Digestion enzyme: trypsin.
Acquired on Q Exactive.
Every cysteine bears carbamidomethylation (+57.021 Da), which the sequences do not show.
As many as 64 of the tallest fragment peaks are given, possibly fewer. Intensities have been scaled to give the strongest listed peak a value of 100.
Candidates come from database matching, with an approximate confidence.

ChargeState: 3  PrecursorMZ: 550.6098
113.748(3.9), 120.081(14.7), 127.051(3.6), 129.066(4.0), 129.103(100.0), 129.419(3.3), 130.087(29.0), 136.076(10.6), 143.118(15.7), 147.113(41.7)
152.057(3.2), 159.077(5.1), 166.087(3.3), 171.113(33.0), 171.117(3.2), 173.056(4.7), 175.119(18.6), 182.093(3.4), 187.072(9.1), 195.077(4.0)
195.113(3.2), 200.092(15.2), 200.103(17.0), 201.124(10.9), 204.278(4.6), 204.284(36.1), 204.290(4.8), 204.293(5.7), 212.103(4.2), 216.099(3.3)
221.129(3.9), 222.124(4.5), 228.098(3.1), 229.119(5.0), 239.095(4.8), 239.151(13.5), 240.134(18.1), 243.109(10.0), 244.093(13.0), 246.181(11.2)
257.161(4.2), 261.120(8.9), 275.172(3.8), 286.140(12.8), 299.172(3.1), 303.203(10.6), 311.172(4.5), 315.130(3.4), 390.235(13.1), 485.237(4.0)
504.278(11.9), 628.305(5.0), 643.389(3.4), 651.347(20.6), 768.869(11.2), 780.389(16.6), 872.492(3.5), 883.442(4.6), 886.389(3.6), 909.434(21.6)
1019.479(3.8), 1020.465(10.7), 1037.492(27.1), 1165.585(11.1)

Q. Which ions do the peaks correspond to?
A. 147.11 (y(1)), 246.18 (y(2)), 303.20 (y(3)), 390.24 (y(4)), 504.28 (y(5)), 651.35 (y(6)), 780.39 (y(7)), 909.43 (y(8)), 1037.49 (y(9)), 1165.59 (y(10)), 768.87 (y(14)++), 171.11 (b(2)), 286.14 (b(3)), 485.24 (b(5)), 129.10 (y(1)-H2O), 130.09 (y(1)-NH3), 1019.48 (y(9)-H2O), 1020.47 (y(9)-NH3), 143.12 (a(2)), 159.08 (int(DA-CO)), 173.06 (int(GD)), 187.07 (int(DA)), 200.10 (int(AQ)), 244.09 (int(GDA)), 257.16 (int(QK)), 315.13 (int(DAQ)), 120.08 (imm F)

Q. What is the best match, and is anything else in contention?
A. LGDAQKQEEFNSGVK (prob. 99%)

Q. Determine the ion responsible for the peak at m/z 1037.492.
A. You are looking at y(9) at m/z 1037.492, which corresponds to the last 9 residues (QEEFNSGVK), charge 1+.